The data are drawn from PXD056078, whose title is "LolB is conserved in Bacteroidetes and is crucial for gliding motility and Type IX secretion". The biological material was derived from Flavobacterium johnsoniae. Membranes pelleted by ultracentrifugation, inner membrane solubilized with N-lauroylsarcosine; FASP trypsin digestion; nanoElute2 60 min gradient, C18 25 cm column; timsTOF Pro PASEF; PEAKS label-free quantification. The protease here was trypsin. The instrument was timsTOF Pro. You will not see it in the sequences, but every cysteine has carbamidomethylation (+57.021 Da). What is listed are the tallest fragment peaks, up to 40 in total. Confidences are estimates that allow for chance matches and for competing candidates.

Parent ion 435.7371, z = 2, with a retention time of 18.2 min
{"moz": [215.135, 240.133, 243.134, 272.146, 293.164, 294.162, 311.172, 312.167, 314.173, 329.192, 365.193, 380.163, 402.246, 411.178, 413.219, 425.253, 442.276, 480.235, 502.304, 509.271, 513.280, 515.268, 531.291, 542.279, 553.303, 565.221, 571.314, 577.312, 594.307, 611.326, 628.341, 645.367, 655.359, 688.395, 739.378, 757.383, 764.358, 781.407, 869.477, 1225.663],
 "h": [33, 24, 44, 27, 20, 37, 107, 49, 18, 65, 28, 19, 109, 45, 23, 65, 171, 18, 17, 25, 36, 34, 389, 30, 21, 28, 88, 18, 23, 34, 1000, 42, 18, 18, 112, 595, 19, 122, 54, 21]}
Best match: LEGELGPR [99%]
Molecular formula: C37H63N11O13 | Precursor mass error: -1.2 ppm | Intensity explained: 62% | Backbone bonds with an ion: 5 of 7 | Neutral mass: 869.460 Da | Order not fixed by the main ion series: G6-R8
Fragment assignments: a2 = 215.135, b2 = 243.134, y3-NH3 = 312.167, y3 = 329.192, y4-NH3 = 425.253, y4 = 442.276, b5 = 542.279, y5-H2O = 553.303, y5 = 571.314, y6 = 628.341, y7-H2O = 739.378, y7 = 757.383